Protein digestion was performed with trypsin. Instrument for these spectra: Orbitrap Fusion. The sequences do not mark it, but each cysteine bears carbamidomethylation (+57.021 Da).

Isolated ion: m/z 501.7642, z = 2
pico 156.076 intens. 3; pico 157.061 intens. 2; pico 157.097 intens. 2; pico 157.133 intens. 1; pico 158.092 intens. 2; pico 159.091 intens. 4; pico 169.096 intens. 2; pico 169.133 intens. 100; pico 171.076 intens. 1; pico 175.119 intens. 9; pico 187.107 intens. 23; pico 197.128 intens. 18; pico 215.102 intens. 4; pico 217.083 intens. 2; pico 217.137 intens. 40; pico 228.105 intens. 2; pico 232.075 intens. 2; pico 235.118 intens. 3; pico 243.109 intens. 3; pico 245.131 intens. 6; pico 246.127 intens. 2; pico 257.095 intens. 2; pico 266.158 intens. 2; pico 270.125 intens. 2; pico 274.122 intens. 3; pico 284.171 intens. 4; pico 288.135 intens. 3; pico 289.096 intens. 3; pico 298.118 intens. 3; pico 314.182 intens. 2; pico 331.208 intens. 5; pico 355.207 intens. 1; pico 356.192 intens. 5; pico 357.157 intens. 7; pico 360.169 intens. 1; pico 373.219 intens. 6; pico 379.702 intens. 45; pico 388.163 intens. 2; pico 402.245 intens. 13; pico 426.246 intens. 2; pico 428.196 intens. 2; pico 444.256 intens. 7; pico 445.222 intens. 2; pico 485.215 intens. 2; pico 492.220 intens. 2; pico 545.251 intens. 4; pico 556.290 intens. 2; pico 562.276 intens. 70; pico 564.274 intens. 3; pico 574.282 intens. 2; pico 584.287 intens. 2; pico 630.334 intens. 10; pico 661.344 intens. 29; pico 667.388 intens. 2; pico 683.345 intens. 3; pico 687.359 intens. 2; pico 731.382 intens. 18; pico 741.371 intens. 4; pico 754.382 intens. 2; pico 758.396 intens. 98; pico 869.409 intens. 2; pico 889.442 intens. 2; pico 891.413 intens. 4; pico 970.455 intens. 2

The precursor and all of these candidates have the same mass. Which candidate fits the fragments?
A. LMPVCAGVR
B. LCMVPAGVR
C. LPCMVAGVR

A
Matching the b and y ions to the spectrum gives 10 for A, 6 for B and 5 for C.

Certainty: 0.99
Matched peaks: 175.119: y1 | 331.208: y3 | 402.245: y4 | 562.276: y5 | 661.344: y6 | 758.396: y7 | 379.702: y7^2 | 889.442: y8 | 445.222: y8^2 | 245.131: b2 | 158.092: y1-NH3 | 314.182: y3-NH3 | 545.251: y5-NH3 | 741.371: y7-NH3 | 217.137: a2 | 157.097: int GV | 169.133: int PV-CO | 197.128: int PV | 232.075: int CA | 289.096: int CAG | 357.157: int PVC | 388.163: int VCAG | 428.196: int PVCA | 485.215: int PVCAG | 584.287: int PVCAGV
Likely interfering peptide: LCTWAPTR/2 at m/z 502.75, with 274.122: b2 | 373.219: y3 | 444.256: y4 | 630.334: y5 | 731.382: y6 | 891.413: y7